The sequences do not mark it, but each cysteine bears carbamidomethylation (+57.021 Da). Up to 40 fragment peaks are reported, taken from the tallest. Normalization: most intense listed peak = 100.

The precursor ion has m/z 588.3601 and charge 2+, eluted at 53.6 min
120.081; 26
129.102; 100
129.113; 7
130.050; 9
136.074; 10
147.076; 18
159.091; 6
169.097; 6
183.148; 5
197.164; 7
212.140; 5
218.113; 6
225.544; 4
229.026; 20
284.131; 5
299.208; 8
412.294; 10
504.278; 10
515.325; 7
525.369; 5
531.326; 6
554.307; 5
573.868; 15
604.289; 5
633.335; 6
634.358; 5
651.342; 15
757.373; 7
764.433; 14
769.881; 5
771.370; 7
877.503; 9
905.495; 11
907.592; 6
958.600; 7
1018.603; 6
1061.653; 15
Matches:
1. KGILLFGTKAQ - 99%
Chemical formula: C55H94N14O14; Theoretical neutral mass: 1174.7074 Da; Precursor mass error: -1.5 ppm; Bond coverage: 6 of 10; Protein: Very long-chain specific acyl-CoA dehydrogenase, mitochondrial (ACADVL, P49748); Location: 187-197; Protein's organism: Homo sapiens; Measured neutral mass: 1174.706 Da
Matched peaks: 147.076: y1 | 218.113: y2 | 504.278: y5 | 651.342: y6 | 764.433: y7 | 877.503: y8 | 299.208: b3 | 412.294: b4 | 525.369: b5 | 958.600: b9 | 515.325: b10++ | 130.050: y1-NH3 | 633.335: y6-H2O | 169.097: b2-NH3 | 120.081: immonium F

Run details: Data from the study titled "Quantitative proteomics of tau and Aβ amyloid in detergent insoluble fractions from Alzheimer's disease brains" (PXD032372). Sample from Homo sapiens. Sample details: material: frontal cortex; clinical group: Alzheimer's disease. Digest: Lys-N. Spectra were recorded on Orbitrap Eclipse using HCD fragmentation.